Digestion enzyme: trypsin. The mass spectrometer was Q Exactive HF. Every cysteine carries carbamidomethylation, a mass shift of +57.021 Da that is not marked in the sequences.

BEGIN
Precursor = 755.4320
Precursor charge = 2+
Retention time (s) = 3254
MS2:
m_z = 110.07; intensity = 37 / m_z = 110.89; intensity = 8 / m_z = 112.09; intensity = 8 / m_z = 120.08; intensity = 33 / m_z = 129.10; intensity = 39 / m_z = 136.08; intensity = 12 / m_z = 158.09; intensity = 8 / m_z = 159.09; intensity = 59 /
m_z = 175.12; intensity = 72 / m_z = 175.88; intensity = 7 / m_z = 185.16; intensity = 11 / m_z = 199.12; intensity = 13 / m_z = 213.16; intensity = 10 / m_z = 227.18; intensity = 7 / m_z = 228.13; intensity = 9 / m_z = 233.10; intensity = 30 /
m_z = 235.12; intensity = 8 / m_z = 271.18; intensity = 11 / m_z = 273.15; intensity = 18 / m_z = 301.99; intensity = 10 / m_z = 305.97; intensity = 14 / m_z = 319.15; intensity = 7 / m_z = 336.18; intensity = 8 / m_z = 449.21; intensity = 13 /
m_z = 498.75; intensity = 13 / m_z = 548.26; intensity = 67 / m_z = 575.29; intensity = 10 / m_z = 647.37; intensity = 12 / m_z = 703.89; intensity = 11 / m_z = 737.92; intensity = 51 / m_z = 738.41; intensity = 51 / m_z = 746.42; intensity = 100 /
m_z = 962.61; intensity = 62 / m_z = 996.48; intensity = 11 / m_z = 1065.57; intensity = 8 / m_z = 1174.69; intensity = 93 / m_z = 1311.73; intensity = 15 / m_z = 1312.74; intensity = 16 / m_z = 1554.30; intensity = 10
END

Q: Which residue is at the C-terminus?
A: R = arginine.

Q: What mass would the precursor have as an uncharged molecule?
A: 1508.849 Da, obtained as 2 × (m/z − 1.00728).

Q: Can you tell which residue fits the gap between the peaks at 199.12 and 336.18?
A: The observed gap, 137.06, agrees with the residue mass of histidine (H), 137.06.

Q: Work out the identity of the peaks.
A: 175.12 = y1 +R | 962.61 = y8 | 1174.69 = y10 +PD | 1311.73 = y11 +H | 199.12 = b1 +(ac)-R | 336.18 = b2 +H | 548.26 = b4 +PD | 449.21 = b7(2+) +YSV | 996.48 = b8 +V | 498.75 = b8(2+) | 158.09 = y1-17 | 271.18 = y2-17 | 647.37 = y11-18(2+) | 319.15 = b2-17 | 746.42 = precursor-18(2+) | 185.16 = internal-VL-28 | 213.16 = internal-VL | 227.18 = internal-LL | 110.07 = Imm-H | 112.09 = Imm-R-17 | 136.08 = Imm-Y

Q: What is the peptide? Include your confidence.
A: (ac)-RHPDYSVVLLLR
P(correct): 90%

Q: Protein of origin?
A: Albumin (ALB, P02768), residues 361 to 372.

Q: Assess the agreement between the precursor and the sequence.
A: The computed m/z is 755.4305; the error is therefore +2.1 ppm.

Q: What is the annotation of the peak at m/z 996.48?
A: Peak m/z 996.48 -> b8: the first 8 residues (RHPDYSVV), charge 1+.

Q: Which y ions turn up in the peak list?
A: y1, y8, y10 and y11.